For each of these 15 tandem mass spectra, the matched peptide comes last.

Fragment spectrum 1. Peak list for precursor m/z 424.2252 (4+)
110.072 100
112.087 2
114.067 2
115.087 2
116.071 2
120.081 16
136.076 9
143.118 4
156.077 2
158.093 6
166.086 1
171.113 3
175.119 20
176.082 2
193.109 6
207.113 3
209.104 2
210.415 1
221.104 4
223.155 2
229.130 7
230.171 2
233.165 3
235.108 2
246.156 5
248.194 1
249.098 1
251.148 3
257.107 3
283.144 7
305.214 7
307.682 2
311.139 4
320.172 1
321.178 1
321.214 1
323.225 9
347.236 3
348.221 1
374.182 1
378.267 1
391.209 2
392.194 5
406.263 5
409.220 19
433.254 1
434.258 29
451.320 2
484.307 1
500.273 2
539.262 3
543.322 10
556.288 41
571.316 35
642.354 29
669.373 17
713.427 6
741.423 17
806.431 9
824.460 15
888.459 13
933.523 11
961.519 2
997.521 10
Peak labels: 110.072 = imm H, 112.087 = imm R-17, 120.081 = imm F, 136.076 = imm Y, 143.118 = int AV-28, 158.093 = y1-17, 171.113 = int AV, 175.119 = y1, 207.113 = int YA-28, 209.104 = int HA, 223.155 = int HL-28, 229.130 = y2-17, 235.108 = int YA, 246.156 = y2, 251.148 = int HL, 283.144 = int FY-28, 305.214 = intact tag, 311.139 = int FY, 391.209 = y3-18, 392.194 = y3-17, 406.263 = a1, 409.220 = y3, 434.258 = b1, 539.262 = y4-17, 543.322 = a2, 556.288 = y4, 571.316 = b2, 642.354 = b3, 669.373 = y5, 713.427 = a4, 741.423 = b4, 806.431 = y6, 824.460 = b5-64, 888.459 = b5, 961.519 = b6-64
Proposed peptides:
* (+304.21)-EHAVM(+15.99)HLFYAR - 0.99

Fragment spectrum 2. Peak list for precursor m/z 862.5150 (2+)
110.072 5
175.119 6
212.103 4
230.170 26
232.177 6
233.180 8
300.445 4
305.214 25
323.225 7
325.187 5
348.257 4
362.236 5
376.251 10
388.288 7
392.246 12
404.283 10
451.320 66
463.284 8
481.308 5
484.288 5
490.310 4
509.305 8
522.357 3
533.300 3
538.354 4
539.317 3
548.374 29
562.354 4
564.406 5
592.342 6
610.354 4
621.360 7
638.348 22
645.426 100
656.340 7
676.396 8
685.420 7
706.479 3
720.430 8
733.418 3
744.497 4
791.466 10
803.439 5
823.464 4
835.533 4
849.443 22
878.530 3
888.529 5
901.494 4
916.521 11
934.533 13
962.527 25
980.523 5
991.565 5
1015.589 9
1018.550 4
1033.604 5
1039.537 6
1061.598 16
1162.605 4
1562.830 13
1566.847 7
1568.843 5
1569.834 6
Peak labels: 305.214 = intact tag, 451.320 = y1, 522.357 = y2, 533.300 = b2, 706.479 = y4, 733.418 = b4, 878.530 = y6, 1018.550 = b7
Proposed peptides:
* (+304.21)-NNLSLGDALAK(+304.21) - 0.99

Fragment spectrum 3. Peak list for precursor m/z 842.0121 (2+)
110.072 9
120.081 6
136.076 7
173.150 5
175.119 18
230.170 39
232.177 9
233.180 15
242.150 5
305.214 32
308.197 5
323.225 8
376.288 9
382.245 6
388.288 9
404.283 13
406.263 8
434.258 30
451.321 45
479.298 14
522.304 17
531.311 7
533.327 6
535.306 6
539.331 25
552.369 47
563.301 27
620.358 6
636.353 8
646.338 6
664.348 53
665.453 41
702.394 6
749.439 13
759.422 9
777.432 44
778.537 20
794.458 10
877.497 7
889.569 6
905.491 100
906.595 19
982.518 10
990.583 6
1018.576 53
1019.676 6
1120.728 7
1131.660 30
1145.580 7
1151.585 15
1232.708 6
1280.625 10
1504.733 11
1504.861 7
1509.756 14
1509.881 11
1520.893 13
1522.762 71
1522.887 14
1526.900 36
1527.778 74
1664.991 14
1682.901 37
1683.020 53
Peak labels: 242.150 = int IQ, 305.214 = intact tag, 406.263 = a1, 434.258 = b1, 451.321 = y1, 535.306 = a2, 552.369 = y2, 563.301 = b2, 636.353 = a3, 646.338 = b3-18, 664.348 = b3, 665.453 = y3, 749.439 = a4, 759.422 = b4-18, 777.432 = b4, 778.537 = y4, 877.497 = a5, 889.569 = y5-17, 905.491 = b5, 906.595 = y5, 990.583 = a6, 1018.576 = b6, 1019.676 = y6, 1120.728 = y7, 1131.660 = b7, 1232.708 = b8, 1683.020 = parent
Proposed peptides:
* (+304.21)-EETIQIITK(+304.21) - 0.99

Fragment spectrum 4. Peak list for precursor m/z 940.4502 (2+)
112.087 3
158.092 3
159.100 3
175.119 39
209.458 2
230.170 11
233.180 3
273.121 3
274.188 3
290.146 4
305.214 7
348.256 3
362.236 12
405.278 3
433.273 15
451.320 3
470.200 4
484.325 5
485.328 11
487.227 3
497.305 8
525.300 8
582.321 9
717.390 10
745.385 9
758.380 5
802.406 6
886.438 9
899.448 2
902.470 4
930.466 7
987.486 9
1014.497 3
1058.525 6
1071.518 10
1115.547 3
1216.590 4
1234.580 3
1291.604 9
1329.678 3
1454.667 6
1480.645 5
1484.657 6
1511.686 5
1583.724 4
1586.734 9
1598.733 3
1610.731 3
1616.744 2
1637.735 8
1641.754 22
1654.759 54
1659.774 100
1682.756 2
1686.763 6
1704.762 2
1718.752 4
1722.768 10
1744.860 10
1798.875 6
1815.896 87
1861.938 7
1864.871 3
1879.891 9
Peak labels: 112.087 = imm R-17, 158.092 = y1-17, 175.119 = y1, 273.121 = y2-17, 290.146 = y2, 305.214 = intact tag, 362.236 = b1, 487.227 = y4-64, 497.305 = a2, 525.300 = b2, 582.321 = b3, 717.390 = a4, 745.385 = b4, 758.380 = y7-64, 802.406 = b5, 886.438 = y9-64, 902.470 = a6, 930.466 = b6, 987.486 = b7, 1014.497 = y10-64, 1058.525 = b8, 1071.518 = y11-64, 1115.547 = b9, 1216.590 = b10, 1234.580 = y12-64, 1291.604 = y13-64, 1329.678 = b11, 1454.667 = y14-64, 1879.891 = parent
Proposed peptides:
* (+304.21)-GYGYGQGAGTLNM(+15.99)DR - 0.99

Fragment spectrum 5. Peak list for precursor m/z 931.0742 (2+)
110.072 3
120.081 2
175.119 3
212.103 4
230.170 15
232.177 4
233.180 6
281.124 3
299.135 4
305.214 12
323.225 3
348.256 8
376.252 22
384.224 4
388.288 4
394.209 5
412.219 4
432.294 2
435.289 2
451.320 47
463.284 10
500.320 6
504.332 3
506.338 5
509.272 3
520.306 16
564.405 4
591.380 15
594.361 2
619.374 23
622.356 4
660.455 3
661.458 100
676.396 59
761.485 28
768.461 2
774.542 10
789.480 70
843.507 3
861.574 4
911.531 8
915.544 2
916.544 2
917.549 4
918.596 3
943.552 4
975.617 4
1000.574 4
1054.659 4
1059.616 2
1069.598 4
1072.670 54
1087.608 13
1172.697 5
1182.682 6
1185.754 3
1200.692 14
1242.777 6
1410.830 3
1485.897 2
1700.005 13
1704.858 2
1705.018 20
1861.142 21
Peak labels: 212.103 = int PGG, 299.135 = int PGGS, 305.214 = intact tag, 348.256 = a1, 376.252 = b1, 412.219 = int PGGSL, 435.289 = a2, 451.320 = y1, 463.284 = b2, 509.272 = int PGGSLP, 520.306 = b3, 564.405 = y2, 591.380 = a4, 619.374 = b4, 661.458 = y3, 676.396 = b5, 761.485 = a6, 774.542 = y4, 789.480 = b6, 861.574 = y5, 918.596 = y6, 943.552 = b8, 975.617 = y7, 1000.574 = b9, 1054.659 = y8-18, 1059.616 = a10, 1069.598 = b10-18, 1072.670 = y8, 1087.608 = b10, 1172.697 = a11, 1182.682 = b11-18, 1185.754 = y9, 1200.692 = b11, 1242.777 = y10, 1410.830 = b13, 1485.897 = y13, 1861.142 = parent
Proposed peptides:
* (+304.21)-ASGVGLPGGSLPIK(+304.21) - 0.99

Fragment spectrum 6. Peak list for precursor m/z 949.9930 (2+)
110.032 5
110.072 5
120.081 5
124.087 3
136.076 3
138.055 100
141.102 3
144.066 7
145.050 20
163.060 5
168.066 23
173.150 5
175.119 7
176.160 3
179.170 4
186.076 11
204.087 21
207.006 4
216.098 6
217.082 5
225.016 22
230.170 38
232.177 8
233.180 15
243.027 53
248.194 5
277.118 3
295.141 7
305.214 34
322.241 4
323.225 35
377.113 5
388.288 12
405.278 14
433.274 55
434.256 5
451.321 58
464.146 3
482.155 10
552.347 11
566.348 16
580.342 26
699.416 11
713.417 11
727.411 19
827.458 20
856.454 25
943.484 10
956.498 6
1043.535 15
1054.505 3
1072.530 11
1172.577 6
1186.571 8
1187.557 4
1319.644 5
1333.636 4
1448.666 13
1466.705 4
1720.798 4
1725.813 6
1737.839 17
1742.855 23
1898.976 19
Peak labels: 120.081 = imm F, 305.214 = intact tag, 405.278 = a1, 433.274 = b1, 451.321 = y1, 552.347 = a2, 566.348 = y2, 580.342 = b2, 699.416 = a3, 713.417 = y3, 727.411 = b3, 827.458 = y4, 856.454 = b4, 943.484 = b5, 956.498 = y5, 1043.535 = y6, 1072.530 = b6, 1172.577 = y7, 1186.571 = b7, 1319.644 = y8, 1333.636 = b8, 1448.666 = b9, 1466.705 = y9, 1898.976 = parent
Proposed peptides:
* (+304.21)-QFFESENFDK(+304.21) - 0.99

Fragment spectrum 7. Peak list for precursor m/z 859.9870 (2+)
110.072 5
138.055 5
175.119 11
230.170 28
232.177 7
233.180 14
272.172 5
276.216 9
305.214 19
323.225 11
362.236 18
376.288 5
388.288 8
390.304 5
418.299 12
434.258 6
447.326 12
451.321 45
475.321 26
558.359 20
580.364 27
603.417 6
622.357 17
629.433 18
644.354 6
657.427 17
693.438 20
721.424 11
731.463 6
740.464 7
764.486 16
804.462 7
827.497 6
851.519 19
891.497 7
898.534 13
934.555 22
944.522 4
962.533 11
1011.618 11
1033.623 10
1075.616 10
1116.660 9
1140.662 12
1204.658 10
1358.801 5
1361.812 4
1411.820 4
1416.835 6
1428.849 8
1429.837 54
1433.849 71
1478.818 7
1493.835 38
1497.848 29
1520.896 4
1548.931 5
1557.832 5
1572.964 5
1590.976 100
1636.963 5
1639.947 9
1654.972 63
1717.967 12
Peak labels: 305.214 = intact tag, 362.236 = b1, 447.326 = a2, 451.321 = y1, 475.321 = b2, 558.359 = b3-64, 580.364 = y2, 622.357 = b3, 657.427 = b4-64, 721.424 = b4, 764.486 = y4, 804.462 = b5-64, 851.519 = y5, 891.497 = b6-64, 934.555 = y6-64, 962.533 = b7-64, 1033.623 = y7-64, 1075.616 = b8-64, 1204.658 = b9-64
Proposed peptides:
* (+304.21)-GLM(+15.99)VM(+15.99)SAIEK(+304.21) - 0.99

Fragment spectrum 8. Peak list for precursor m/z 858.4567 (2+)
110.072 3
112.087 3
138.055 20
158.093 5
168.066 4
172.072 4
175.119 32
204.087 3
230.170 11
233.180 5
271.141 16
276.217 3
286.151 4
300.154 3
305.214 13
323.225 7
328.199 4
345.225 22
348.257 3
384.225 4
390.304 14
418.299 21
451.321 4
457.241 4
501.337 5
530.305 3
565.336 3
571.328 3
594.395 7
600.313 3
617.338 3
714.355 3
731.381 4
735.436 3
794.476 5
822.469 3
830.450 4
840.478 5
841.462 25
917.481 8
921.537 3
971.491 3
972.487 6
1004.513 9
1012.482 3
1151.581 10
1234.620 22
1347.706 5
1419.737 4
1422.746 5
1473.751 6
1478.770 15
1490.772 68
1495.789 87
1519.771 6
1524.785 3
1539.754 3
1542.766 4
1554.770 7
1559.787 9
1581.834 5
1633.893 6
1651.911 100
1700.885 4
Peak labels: 112.087 = imm R-17, 158.093 = y1-17, 175.119 = y1, 286.151 = y2-17, 305.214 = intact tag, 390.304 = a1, 418.299 = b1, 501.337 = b2-64, 530.305 = y4, 565.336 = b2, 600.313 = y5-17, 617.338 = y5, 714.355 = y6-17, 731.381 = y6, 735.436 = b4-64, 822.469 = b5-64, 830.450 = y7, 917.481 = y8, 921.537 = b6-64, 1004.513 = y9, 1151.581 = y10, 1234.620 = y11-64
Proposed peptides:
* (+304.21)-LM(+15.99)FSSVNSNLQR - 0.99

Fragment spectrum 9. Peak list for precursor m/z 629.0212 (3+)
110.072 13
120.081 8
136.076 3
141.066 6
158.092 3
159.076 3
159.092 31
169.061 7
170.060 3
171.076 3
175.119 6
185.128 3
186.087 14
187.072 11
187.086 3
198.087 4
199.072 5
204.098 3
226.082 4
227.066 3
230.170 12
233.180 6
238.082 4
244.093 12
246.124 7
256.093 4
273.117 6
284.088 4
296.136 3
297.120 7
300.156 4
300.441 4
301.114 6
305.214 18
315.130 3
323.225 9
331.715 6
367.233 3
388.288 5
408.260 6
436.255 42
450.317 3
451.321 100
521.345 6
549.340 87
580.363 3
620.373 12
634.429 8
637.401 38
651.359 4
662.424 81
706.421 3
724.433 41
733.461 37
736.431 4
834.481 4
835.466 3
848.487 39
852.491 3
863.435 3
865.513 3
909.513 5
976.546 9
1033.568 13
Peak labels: 158.092 = int QG-28, 159.076 = int AD-28, 159.092 = imm W, 185.128 = int LA, 186.087 = int QG, 187.072 = int AD, 244.093 = int DQ, 273.117 = int GQS, 300.156 = int LAD, 301.114 = int DQG, 305.214 = intact tag, 315.130 = int ADQ, 408.260 = a1, 436.255 = b1, 451.321 = y1, 521.345 = a2, 549.340 = b2, 620.373 = y2-17, 634.429 = a3, 637.401 = y2, 662.424 = b3, 706.421 = y3-18, 724.433 = y3, 733.461 = b4, 834.481 = y4-18, 835.466 = y4-17, 848.487 = b5, 852.491 = y4, 909.513 = y5, 976.546 = b6, 1033.568 = b7
Proposed peptides:
* (+304.21)-MLLADQGQSWK(+304.21) - 0.99

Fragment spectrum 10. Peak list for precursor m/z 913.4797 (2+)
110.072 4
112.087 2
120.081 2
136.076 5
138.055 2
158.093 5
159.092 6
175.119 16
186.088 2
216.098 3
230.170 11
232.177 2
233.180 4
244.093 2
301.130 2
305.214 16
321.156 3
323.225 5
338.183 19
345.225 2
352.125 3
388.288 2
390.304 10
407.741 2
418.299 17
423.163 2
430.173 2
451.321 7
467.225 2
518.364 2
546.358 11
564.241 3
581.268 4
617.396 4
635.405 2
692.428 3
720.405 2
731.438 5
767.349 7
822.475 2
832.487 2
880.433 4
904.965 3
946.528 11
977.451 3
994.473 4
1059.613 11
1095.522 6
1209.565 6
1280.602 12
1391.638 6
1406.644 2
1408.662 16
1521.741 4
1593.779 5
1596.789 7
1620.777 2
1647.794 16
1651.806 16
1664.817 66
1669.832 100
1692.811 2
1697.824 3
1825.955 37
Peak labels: 112.087 = imm R-17, 136.076 = imm Y, 158.093 = y1-17, 159.092 = imm W, 175.119 = y1, 305.214 = intact tag, 321.156 = y2-17, 338.183 = y2, 390.304 = a1, 418.299 = b1, 430.173 = int WNE, 467.225 = y3, 518.364 = a2, 546.358 = b2, 564.241 = y4-17, 581.268 = y4, 617.396 = b3, 731.438 = b4, 767.349 = y5, 832.487 = b5, 880.433 = y6, 904.965 = parent-17^2, 946.528 = b6, 977.451 = y7-17, 994.473 = y7, 1059.613 = b7, 1095.522 = y8, 1209.565 = y9, 1280.602 = y10, 1391.638 = y11-17, 1408.662 = y11, 1825.955 = parent
Proposed peptides:
* (+304.21)-LQANTNLWNEYR - 0.99

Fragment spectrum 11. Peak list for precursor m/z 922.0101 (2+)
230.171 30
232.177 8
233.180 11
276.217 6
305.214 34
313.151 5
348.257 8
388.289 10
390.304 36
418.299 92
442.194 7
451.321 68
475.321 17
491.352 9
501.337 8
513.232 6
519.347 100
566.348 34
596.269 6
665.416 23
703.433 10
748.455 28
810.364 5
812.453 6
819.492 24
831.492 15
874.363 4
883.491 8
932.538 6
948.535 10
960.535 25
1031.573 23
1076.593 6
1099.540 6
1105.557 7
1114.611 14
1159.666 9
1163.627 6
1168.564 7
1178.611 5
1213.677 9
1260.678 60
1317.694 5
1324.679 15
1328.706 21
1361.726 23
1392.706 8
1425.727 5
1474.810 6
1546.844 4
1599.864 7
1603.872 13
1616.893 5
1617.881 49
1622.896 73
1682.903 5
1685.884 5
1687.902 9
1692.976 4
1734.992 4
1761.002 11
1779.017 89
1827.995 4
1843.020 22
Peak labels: 305.214 = intact tag, 313.151 = int PSQ, 390.304 = a1, 418.299 = b1, 442.194 = int PSQE, 451.321 = y1, 491.352 = a2, 501.337 = b2-18, 513.232 = int PSQEA, 519.347 = b2, 566.348 = y2, 665.416 = y3, 703.433 = b4, 748.455 = y4-64, 812.453 = y4, 819.492 = y5-64, 831.492 = b5, 883.491 = y5, 932.538 = a6, 948.535 = y6-64, 960.535 = b6, 1031.573 = b7, 1076.593 = y7-64, 1114.611 = b8-64, 1163.627 = y8-64, 1178.611 = b8, 1213.677 = b9-64, 1260.678 = y9-64, 1324.679 = y9, 1328.706 = b10-64, 1361.726 = y10-64, 1392.706 = b10, 1425.727 = y10, 1843.020 = parent
Proposed peptides:
* (+304.21)-LTPSQEAM(+15.99)VDK(+304.21) - 0.99

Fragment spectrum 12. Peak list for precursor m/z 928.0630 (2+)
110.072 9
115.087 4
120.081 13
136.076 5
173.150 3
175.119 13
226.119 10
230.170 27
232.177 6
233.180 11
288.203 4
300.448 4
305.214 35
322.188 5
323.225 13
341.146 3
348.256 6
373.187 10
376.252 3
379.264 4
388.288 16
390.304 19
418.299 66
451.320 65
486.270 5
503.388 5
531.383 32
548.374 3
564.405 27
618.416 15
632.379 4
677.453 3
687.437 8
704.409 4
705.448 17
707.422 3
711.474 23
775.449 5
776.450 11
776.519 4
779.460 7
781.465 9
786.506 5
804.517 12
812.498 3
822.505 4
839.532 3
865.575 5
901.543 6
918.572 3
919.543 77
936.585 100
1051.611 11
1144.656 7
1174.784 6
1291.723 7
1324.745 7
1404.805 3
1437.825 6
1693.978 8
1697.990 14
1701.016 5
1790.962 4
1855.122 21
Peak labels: 120.081 = imm F, 226.119 = int PQ, 305.214 = intact tag, 341.146 = int DPQ, 373.187 = int PQF, 390.304 = a1, 418.299 = b1, 451.320 = y1, 486.270 = int PQFL, 503.388 = a2, 531.383 = b2, 564.405 = y2, 618.416 = b3, 677.453 = a4, 687.437 = b4-18, 705.448 = b4, 711.474 = y3, 776.519 = a5, 786.506 = b5-18, 804.517 = b5, 822.505 = y4-17, 839.532 = y4, 919.543 = b6, 936.585 = y5, 1051.611 = y6, 1144.656 = b8, 1291.723 = b9, 1324.745 = y9, 1404.805 = b10, 1437.825 = y10, 1855.122 = parent
Proposed peptides:
* (+304.21)-LISSVDPQFLK(+304.21) - 0.99

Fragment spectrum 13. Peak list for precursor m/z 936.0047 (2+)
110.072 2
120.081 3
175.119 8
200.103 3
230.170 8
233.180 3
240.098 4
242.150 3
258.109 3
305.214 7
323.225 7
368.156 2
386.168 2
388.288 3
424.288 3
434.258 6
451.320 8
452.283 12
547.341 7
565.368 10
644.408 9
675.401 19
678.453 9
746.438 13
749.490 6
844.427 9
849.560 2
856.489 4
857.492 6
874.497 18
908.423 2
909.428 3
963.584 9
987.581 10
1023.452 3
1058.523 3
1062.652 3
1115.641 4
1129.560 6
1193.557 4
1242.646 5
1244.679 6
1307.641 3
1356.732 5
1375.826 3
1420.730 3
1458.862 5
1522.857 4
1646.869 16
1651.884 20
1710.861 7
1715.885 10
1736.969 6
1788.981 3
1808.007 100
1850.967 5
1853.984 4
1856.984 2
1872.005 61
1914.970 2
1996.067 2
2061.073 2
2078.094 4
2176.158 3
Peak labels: 120.081 = imm F, 175.119 = y1, 305.214 = intact tag, 424.288 = a1, 452.283 = b1, 565.368 = b2, 678.453 = b3, 749.490 = b4, 844.427 = y8-64, 908.423 = y8, 963.584 = b6, 1023.452 = y9, 1058.523 = y10-64, 1062.652 = b7, 1129.560 = y11-64, 1193.557 = y11, 1242.646 = y12-64
Proposed peptides:
* (+304.21)-FLLAVDVSASM(+15.99)NQR - 0.90

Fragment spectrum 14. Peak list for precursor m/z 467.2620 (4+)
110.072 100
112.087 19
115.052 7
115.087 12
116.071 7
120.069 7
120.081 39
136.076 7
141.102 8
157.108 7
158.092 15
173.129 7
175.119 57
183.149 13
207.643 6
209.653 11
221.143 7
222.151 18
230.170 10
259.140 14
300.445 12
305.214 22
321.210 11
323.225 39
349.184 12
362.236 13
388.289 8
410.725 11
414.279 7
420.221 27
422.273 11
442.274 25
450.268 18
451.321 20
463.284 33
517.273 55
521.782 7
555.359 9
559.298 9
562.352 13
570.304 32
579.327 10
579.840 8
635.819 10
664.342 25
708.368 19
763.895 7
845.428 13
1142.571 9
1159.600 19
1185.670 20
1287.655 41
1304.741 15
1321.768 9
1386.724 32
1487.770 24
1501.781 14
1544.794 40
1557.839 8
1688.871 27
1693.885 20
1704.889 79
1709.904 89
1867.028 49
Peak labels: 112.087 = imm R-17, 120.081 = imm F, 157.108 = y1-18, 158.092 = y1-17, 175.119 = y1, 259.140 = y5^2, 305.214 = intact tag, 349.184 = y3, 362.236 = b1, 410.725 = y7^2, 420.221 = y4, 450.268 = b6-18^2, 463.284 = b2, 517.273 = y5, 562.352 = b3, 664.342 = y6, 1159.600 = y10-17, 1185.670 = b8-17, 1287.655 = y11-17, 1386.724 = y12-17, 1487.770 = y13-17
Proposed peptides:
* (+304.21)-GTVQRAERFPASSR - 0.99

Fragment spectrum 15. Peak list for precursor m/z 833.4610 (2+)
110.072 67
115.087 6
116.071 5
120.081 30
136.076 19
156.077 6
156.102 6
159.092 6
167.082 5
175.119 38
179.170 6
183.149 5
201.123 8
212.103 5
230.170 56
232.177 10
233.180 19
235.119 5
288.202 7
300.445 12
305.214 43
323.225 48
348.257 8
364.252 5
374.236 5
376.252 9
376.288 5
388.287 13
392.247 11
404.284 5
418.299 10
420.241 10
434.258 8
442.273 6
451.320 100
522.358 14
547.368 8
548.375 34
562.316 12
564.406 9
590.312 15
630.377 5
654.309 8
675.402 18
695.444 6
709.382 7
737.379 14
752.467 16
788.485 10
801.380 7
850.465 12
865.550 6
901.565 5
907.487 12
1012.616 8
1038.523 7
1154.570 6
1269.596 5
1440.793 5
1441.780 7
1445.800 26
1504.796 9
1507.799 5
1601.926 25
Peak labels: 120.081 = imm F, 305.214 = intact tag, 364.252 = a1, 392.247 = b1, 451.320 = y1, 564.406 = y2, 590.312 = b3-64, 654.309 = b3, 695.444 = y3, 737.379 = b4-64, 752.467 = y4, 801.380 = b4, 850.465 = b5-64, 865.550 = y5, 907.487 = b6-64, 1012.616 = y6, 1038.523 = b7-64
Proposed peptides:
* (+304.21)-SM(+15.99)DFIGMIK(+304.21) - 0.99

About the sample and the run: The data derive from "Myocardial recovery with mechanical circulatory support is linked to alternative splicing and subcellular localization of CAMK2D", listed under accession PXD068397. Organism: Homo sapiens. Digestion: trypsin. Data acquired on Q Exactive HF-X. Peaks come from MaxQuant's processed lists, in which most multiply charged fragments are given as 1+.